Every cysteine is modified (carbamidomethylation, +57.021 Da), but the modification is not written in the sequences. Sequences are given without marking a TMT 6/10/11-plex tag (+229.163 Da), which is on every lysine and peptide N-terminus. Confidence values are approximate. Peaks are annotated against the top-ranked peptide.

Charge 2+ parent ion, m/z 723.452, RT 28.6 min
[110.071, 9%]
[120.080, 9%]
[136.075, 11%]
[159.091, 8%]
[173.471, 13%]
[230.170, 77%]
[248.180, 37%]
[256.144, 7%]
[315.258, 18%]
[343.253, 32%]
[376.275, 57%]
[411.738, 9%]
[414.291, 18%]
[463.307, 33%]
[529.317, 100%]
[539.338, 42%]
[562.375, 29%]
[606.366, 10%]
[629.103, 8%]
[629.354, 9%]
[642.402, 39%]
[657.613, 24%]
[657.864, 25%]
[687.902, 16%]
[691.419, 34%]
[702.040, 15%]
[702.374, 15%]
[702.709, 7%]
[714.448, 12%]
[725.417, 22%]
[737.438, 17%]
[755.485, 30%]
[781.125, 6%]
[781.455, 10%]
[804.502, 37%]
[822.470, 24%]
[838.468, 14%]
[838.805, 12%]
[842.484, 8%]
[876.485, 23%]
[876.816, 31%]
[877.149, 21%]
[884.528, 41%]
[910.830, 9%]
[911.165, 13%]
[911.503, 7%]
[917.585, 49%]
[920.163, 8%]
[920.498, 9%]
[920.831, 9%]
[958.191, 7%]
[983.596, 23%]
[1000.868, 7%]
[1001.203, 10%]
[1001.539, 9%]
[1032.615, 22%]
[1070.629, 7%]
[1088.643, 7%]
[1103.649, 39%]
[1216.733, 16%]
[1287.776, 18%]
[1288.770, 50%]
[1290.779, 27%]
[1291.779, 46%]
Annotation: 376.275 -> y1+ +K; 463.307 -> y2+ +S; 562.375 -> y3+ +V; 691.419 -> y4+ +E; 804.502 -> y5+ +I; 917.585 -> y6+ +I; 1032.615 -> y7+ +D; 1103.649 -> y8+ +A; 343.253 -> b1+ +L; 414.291 -> b2+ +A; 529.317 -> b3+ +D; 642.402 -> b4+ +I; 755.485 -> b5+ +I; 884.528 -> b6+ +E; 983.596 -> b7+ +V; 1070.629 -> b8+ +S; 315.258 -> a1+; 714.448 -> prec-H2O++; 230.170 -> tag ion
Likeliest peptide: LADIIEVSK
Confidence in the match: 0.99
Formula: C60[13C]8H118N12[15N]2O19; Calculated mass: 1444.8907 Da; Explained intensity: 49%; Cleavages seen: 8 of 8; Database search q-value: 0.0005; Source protein: D-lactate dehydrogenase (cytochrome) (CTHT_0012930, G0S1A7); Protein positions: 352-360; Species: Chaetomium thermophilum; Neutral mass: 1444.889 Da

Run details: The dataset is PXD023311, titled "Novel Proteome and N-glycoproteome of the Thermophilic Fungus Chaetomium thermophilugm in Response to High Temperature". Species: Thermochaetoides thermophila. The sample: strain: CGMCC 3.17990; material: mycelium; medium: CCM medium; time: 3 days growth; temperature: 30, 50 and 55 °C mixed in one TMT set; fraction: 5. Digestion enzyme: trypsin. Run on Q Exactive Plus, fragmented with HCD.